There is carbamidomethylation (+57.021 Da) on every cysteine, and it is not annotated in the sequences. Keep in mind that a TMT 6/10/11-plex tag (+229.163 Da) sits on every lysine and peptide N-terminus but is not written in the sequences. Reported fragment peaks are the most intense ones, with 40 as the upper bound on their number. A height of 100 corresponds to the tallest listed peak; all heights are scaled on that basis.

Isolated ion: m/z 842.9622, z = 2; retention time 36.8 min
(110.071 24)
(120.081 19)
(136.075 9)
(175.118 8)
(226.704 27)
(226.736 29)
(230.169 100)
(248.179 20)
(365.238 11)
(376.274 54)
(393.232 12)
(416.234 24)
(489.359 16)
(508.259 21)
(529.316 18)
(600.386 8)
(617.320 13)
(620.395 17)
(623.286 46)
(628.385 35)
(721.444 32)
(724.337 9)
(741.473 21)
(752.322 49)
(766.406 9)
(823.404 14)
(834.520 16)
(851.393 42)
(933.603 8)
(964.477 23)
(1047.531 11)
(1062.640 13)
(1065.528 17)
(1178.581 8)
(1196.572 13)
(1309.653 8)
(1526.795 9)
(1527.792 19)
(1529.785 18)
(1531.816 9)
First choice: YDDEVITMLK
Certainty: very high
Monoisotopic mass: 1683.9159 Da
Precursor mass error: -3.6 ppm
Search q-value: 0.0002
Protein match: Serine protease SPPA, chloroplastic (SPPA, Q9C9C0)
Position in protein: 331-340
Taxon: Arabidopsis thaliana
Observed mass: 1683.910 Da
Order taken from the database: none
Marked peaks: tag ion 230.169, y1 376.274, b4 752.322, b3 623.286, b5 851.393, y4 721.444, b6 964.477, b2 508.259, b7 1065.528, y3 620.395, y2 489.359, y5 834.520, a5 823.404, y7 1062.640, b8 1196.572, b1 393.232, b7-H2O 1047.531, a1 365.238, Imm-Y 136.075, a4 724.337, b9 1309.653, y6 933.603

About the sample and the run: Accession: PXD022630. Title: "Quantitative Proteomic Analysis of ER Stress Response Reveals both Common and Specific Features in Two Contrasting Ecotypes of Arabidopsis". Sample from Arabidopsis thaliana. The sample: material: whole seedlings. Peptides were generated by digestion with trypsin. Tandem mass spectra were obtained on Q Exactive by means of HCD fragmentation.